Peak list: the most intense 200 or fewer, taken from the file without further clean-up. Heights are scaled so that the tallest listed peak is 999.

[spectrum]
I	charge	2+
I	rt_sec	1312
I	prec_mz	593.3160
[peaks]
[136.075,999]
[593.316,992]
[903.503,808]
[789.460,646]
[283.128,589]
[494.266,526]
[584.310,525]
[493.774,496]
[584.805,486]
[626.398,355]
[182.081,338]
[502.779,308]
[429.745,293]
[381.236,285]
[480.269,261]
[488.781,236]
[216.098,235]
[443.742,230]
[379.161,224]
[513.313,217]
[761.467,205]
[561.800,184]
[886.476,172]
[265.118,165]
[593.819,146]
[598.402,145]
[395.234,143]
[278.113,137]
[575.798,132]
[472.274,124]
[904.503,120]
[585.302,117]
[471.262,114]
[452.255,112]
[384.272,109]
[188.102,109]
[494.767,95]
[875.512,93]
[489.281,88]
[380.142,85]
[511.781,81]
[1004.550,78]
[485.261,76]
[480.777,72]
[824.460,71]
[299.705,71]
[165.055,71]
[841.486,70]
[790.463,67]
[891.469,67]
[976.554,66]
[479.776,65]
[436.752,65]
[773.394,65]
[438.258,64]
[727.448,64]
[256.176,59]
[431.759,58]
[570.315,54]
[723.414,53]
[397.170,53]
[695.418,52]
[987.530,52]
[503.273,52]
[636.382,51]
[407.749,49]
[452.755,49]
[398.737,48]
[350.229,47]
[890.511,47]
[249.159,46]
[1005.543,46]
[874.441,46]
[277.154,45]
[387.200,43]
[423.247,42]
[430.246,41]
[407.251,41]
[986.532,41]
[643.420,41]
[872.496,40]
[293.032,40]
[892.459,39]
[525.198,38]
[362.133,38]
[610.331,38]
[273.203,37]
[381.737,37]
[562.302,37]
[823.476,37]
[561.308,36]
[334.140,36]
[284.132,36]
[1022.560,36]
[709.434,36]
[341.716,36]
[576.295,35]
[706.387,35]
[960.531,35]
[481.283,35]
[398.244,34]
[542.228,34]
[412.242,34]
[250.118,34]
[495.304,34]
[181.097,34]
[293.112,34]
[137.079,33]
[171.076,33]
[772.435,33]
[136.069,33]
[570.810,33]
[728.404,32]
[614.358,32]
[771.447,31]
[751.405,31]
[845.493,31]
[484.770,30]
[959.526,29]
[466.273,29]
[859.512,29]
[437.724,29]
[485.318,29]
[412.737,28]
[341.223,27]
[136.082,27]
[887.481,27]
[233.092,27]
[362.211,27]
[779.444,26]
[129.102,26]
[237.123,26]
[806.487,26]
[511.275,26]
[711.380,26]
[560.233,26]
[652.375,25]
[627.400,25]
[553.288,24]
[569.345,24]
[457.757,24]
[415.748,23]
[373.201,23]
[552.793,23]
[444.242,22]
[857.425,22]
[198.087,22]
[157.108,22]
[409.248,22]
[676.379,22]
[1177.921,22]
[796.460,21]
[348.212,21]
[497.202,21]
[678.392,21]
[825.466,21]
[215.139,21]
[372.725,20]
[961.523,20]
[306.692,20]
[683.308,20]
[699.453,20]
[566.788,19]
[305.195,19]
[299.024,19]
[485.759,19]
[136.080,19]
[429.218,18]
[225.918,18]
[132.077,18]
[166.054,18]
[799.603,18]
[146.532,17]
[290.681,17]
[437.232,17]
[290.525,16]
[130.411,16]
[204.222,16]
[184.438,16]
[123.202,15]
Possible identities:
1. RVKEIYNTY (75%)
2. RVKELYNTY (20%)
The sequence fits with Ile and with Leu.
Neutral mass: 1184.617 Da
Identified fragments (first sequence): 136.075 is imm(Y), 137.079 is imm(Y) isotope, 182.081 is y1, 188.102 is internal NT-28, 198.087 is internal NT-18, 216.098 is internal NT, 249.159 is internal IY-28, 250.118 is internal YN-28, 256.176 is b2, 265.118 is y2-18, 277.154 is internal IY, 278.113 is internal YN, 283.128 is y2, 284.132 is y2 isotope, 379.161 is y3-18, 380.142 is y3-17, 384.272 is b3, 395.234 is b6^2, 397.170 is y3, 443.742 is b7-17^2, 444.242 is b7-17^2 isotope, 452.255 is b7^2, 452.755 is b7^2 isotope, 485.318 is a4, 493.774 is b8-18^2, 494.266 is b8-17^2, 494.767 is b8-17^2 isotope, 495.304 is b4-18, 502.779 is b8^2, 513.313 is b4, 542.228 is y4-18, 560.233 is y4, 584.310 is parent-18^2, 584.805 is parent-17^2, 585.302 is parent-17^2 isotope, 593.316 is parent^2, 593.819 is parent^2 isotope, 598.402 is a5, 626.398 is b5, 627.400 is b5 isotope, 761.467 is a6, 771.447 is b6-18, 772.435 is b6-17, 789.460 is b6, 790.463 is b6 isotope, 875.512 is a7, 886.476 is b7-17, 887.481 is b7-17 isotope, 903.503 is b7, 904.503 is b7 isotope, 976.554 is a8, 986.532 is b8-18, 987.530 is b8-17, 1004.550 is b8

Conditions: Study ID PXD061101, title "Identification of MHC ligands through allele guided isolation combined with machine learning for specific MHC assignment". Source organism: Homo sapiens. Sample details: strain: LP-1; material: cell line MHC class I immunopeptides; extract: 20% acetonitrile C18 elution. No protease digestion was performed before the peptides were measured. The spectra come from Q Exactive, and fragmentation was by HCD.